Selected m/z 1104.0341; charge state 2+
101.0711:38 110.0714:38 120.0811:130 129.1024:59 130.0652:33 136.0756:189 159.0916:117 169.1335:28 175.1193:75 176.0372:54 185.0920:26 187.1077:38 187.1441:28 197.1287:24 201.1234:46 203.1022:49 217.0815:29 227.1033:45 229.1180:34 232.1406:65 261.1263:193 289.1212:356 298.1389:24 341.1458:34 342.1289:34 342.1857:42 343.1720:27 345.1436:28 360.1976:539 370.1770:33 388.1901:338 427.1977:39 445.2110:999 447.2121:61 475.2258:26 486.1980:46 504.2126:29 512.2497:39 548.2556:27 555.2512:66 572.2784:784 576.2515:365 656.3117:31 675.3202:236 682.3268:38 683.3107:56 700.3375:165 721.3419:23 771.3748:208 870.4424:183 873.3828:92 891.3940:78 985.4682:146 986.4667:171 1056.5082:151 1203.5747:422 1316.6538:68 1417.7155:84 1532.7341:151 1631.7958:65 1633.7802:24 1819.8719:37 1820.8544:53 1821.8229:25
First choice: (fo)-M(ox)LVGMVDTIFADVAQPDQGR [0.90]
Mods: formylation on the N-terminus and oxidation on M1 | Chemical formula: C94H151N25O32S2 | Intensity explained: 85% | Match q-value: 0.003 | Protein match: rRNA 2'-O-methyltransferase fibrillarin (Fib, Q9W1V3) | Position in protein: 250-269 | Measured neutral mass: 2206.054 Da
Annotation: 175.1193 -> y1, 232.1406 -> y2, 360.1976 -> y3, 475.2258 -> y4, 572.2784 -> y5, 700.3375 -> y6, 771.3748 -> y7, 870.4424 -> y8, 985.4682 -> y9, 1056.5082 -> y10, 1203.5747 -> y11, 1316.6538 -> y12, 1417.7155 -> y13, 1532.7341 -> y14, 1631.7958 -> y15, 1819.8719 -> y17, 176.0372 -> b1, 289.1212 -> b2, 388.1901 -> b3, 445.2110 -> b4, 576.2515 -> b5, 675.3202 -> b6, 891.3940 -> b8, 342.1857 -> y3-H2O, 343.1720 -> y3-NH3, 555.2512 -> y5-NH3, 682.3268 -> y6-H2O, 683.3107 -> y6-NH3, 370.1770 -> b3-H2O, 427.1977 -> b4-H2O, 512.2497 -> b5-CH4SO, 873.3828 -> b8-H2O, 986.4667 -> b9-H2O, 261.1263 -> a2, 548.2556 -> a5, 217.0815 -> internal-DT, 341.1458 -> internal-QPD, 101.0711 -> immonium Q, 120.0811 -> immonium F

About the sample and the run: The biological material was derived from Drosophila melanogaster. The peptides result from digestion with trypsin. Instrument used: Q Exactive. Fragmentation used: HCD.